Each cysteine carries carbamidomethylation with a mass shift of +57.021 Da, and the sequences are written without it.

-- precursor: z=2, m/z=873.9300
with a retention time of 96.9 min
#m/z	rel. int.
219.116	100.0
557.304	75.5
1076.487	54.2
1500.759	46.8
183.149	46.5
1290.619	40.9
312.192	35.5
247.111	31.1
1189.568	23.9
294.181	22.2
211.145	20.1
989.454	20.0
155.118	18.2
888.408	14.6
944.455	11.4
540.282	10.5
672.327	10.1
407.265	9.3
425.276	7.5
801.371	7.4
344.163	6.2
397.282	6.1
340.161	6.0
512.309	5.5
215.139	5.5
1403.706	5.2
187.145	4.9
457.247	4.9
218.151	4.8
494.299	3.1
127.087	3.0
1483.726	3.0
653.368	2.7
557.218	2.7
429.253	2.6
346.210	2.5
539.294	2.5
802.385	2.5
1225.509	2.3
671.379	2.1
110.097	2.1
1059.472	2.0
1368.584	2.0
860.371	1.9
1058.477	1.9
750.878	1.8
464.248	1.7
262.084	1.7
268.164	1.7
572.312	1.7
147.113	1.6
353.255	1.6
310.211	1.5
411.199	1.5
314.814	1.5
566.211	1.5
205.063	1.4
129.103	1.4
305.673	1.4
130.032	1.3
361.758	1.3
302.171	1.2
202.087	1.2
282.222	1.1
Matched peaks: 147.113 = y1; 218.151 = y2; 346.210 = y3; 557.304 = y5; 672.327 = y6; 801.371 = y7; 888.408 = y8; 989.454 = y9; 1076.487 = y10; 1189.568 = y11; 1290.619 = y12; 1403.706 = y13; 1500.759 = y14; 750.878 = y14 2+; 247.111 = b2; 344.163 = b3; 457.247 = b4; 671.379 = b6; 129.103 = y1-H2O; 1058.477 = y10-H2O; 1059.472 = y10-NH3; 1483.726 = y14-NH3; 494.299 = b5-CH4SO; 540.282 = b5-H2O; 653.368 = b6-H2O; 219.116 = a2; 429.253 = a4; 183.149 = int PI-CO; 187.145 = int IT-CO; 211.145 = int PI; 215.139 = int IT; 294.181 = int PIT-H2O; 302.171 = int TIS; 310.211 = int VPI; 312.192 = int PIT; 340.161 = int PNQ; 411.199 = int PNQA; 425.276 = int PITI; 512.309 = int PITIS
Potential peptides:
#1 M[Oxidation]VPITISTSEDPNQAK | 99%
Modified residues: oxidation on M1 | Elemental formula: C73H123N19O28S | Calculated mass: 1745.8506 Da | Matched intensity: 88% | Backbone bonds with an ion: 13 of 15

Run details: Biological source: Homo sapiens. Recorded for this sample: strain: HEK293T; material: cells; method: Q Exactive, data-dependent MS/MS. The technique used to fragment the peptides was HCD.